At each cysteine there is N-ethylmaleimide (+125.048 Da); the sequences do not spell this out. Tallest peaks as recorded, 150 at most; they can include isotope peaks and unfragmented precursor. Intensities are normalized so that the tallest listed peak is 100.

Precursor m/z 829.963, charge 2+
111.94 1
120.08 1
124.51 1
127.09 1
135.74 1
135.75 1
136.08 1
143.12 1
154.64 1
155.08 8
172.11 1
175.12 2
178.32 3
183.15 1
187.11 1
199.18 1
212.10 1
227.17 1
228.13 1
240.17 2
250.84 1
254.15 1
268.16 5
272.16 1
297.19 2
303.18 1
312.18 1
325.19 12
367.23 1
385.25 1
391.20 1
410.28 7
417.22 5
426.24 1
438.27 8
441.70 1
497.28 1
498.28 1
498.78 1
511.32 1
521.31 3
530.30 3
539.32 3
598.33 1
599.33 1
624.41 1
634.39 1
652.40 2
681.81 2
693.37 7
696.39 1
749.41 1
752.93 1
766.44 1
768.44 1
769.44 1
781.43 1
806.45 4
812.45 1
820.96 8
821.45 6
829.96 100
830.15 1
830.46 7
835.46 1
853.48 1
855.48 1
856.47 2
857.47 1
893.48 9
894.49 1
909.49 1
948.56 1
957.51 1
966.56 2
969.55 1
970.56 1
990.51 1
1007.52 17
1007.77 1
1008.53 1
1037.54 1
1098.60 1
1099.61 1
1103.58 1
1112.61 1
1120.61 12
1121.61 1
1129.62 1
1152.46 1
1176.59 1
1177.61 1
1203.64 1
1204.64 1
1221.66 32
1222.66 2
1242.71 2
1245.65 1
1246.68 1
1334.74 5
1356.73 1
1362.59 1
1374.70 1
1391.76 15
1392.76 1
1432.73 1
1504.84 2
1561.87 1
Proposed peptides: {"PGIGITLNSLYINQR": 0.99}
Elemental formula: C74H123N21O22; Monoisotopic mass: 1657.9152 Da; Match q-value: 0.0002; Measured neutral mass: 1657.911 Da; Residues the ladder does not order: none
Interpreted peaks: a(2) (127.09), imm Y (136.08), b(2) (155.08), y(1) (175.12), internal LN (228.13), a(3) (240.17), b(3) (268.16), a(4) (297.19), y(2) (303.18), b(4) (325.19), internal IGIT (385.25), internal YIN (391.20), a(5) (410.28), y(3) (417.22), b(5) (438.27), b(6)-H2O (521.31), y(4) (530.30), b(6) (539.32), a(7) (624.41), b(7)-H2O (634.39), b(7) (652.40), y(5) (693.37), y(12)²⁺ (696.39), y(13)²⁺ (752.93), b(8) (766.44), y(6) (806.45), precursor-H2O²⁺ (820.96), precursor-H2O²⁺ iso1 (821.45), precursor²⁺ (829.96), precursor²⁺ iso1 (830.46), b(9)-H2O (835.46), b(9) (853.48), y(7) (893.48), b(10)-H2O (948.56), b(10) (966.56), y(8) (1007.52), y(8) iso1 (1008.53), y(9)-NH3 (1103.58), y(9) (1120.61), y(9) iso1 (1121.61), b(11) (1129.62), y(10)-H2O (1203.64), y(10)-NH3 (1204.64), y(10) (1221.66), y(10) iso1 (1222.66), b(12) (1242.71), y(11) (1334.74), y(12) (1391.76), y(12) iso1 (1392.76), y(13) (1504.84), y(14) (1561.87)

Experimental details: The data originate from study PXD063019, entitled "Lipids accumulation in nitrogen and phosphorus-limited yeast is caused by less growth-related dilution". Species listed for the study: Yarrowia lipolytica and Rhodotorula toruloides. The proteins underwent trypsin digestion. The data were collected using HCD fragmentation.